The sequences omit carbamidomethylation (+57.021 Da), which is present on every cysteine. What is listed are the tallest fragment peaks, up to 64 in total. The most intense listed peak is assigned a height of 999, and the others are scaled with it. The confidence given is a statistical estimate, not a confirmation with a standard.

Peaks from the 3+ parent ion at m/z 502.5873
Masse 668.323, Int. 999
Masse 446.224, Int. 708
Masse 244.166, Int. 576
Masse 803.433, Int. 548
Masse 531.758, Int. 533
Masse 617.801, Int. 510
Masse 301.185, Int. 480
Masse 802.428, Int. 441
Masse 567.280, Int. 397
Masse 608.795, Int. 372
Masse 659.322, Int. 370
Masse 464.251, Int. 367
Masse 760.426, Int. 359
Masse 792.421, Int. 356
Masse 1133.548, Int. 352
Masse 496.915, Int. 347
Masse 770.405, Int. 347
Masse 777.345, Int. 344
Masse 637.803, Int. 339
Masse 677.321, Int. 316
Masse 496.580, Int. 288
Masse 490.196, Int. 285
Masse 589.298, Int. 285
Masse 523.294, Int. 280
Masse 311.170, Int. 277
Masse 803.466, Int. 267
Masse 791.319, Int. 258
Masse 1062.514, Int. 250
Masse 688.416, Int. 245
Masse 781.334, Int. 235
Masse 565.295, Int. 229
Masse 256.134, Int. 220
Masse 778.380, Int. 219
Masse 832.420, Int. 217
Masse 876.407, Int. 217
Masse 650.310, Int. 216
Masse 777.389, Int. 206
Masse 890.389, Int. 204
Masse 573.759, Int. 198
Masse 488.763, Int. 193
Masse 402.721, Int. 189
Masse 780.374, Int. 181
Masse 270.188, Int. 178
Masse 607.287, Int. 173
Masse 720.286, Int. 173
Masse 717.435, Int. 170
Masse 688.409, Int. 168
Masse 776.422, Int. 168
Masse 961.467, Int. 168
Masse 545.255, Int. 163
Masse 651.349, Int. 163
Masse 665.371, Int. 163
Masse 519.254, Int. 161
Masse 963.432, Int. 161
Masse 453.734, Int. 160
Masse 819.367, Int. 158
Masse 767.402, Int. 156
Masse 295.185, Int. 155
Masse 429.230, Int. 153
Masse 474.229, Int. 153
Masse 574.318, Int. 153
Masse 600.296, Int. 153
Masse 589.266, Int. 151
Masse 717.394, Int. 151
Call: GITTATEDKMDVPK
Probability: 99%
Lower-ranked matches: none found
PTMs: none
Elemental formula: C63H108N16O24S
Intensity explained: 35%
Protein match: Acetyl-coenzyme A carboxylase carboxyl transferase subunit beta (accD, A0AAC9CY31)
Observed mass: 1504.740 Da
Peak assignments:
m/z 668.323: y12++
m/z 244.166: y2
m/z 531.758: y9++
m/z 617.801: y11++
m/z 567.280: y10++
m/z 608.795: y11-H2O++
m/z 659.322: y12-H2O++
m/z 1133.548: y10
m/z 496.915: precursor-NH3+++
m/z 496.580: precursor-H2O+++
m/z 490.196: internal DKMD
m/z 589.298: y5
m/z 1062.514: y9
m/z 832.420: y7
m/z 573.759: b11-NH3++
m/z 961.467: y8
m/z 717.394: y6

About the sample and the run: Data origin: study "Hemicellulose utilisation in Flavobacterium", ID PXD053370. This sample is of Flavobacterium sp. F52 origin. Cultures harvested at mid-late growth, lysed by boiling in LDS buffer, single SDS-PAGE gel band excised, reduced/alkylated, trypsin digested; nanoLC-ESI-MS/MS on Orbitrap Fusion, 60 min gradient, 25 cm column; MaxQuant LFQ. The sample: material: whole cells; medium: minimal A medium with glucose. Proteins were proteolysed with trypsin. Instrument for these spectra: Orbitrap Fusion.